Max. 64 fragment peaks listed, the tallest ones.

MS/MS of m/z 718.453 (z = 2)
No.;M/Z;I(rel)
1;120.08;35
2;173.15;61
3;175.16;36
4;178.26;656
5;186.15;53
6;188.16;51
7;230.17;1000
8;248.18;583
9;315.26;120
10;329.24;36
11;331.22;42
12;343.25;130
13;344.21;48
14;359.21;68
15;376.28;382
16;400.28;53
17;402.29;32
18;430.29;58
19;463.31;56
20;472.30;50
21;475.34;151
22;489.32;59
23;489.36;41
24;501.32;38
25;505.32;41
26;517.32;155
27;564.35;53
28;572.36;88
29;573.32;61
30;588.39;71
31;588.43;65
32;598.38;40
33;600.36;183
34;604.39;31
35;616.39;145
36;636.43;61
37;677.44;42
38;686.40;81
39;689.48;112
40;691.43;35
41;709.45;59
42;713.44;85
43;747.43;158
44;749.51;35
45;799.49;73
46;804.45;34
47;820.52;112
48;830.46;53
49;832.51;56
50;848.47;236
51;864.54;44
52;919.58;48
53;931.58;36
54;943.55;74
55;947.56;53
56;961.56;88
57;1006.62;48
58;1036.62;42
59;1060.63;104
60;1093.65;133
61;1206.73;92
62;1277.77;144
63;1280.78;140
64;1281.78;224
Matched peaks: 230.17 intact tag, 315.26 a(1), 343.25 b(1), 376.28 y(1), 402.29 a(2), 430.29 b(2), 475.34 y(2), 489.32 a(3), 517.32 b(3), 588.39 a(4), 588.43 y(3), 598.38 b(4)-H2O, 616.39 b(4), 689.48 y(4), 709.45 prec-H2O++, 747.43 b(5), 820.52 y(5), 830.46 b(6)-H2O, 848.47 b(6), 919.58 y(6), 943.55 b(7)-H2O, 961.56 b(7), 1006.62 y(7), 1060.63 b(8), 1093.65 y(8)
Suggested sequence: [+229.1629]-LSSVMTIVK[+229.1629]
Confidence: very strong
Molecular formula: C59[13C]8H120N12[15N]2O17S; Theoretical neutral mass: 1434.8886 Da; Intensity explained: 50%; Species: Cricetulus griseus; Observed mass: 1434.891 Da; Order taken from the database: none

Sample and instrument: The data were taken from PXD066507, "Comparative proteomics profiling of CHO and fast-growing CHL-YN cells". Taxon: Cricetulus griseus. Conditions of this sample: tmt channels: CHO-K1-IgG cells, CHL-YN-IgG cells, lung tissue (triplicates); fraction: 23. The proteins underwent trypsin digestion. Recorded with HCD fragmentation (instrument: Orbitrap Fusion Lumos).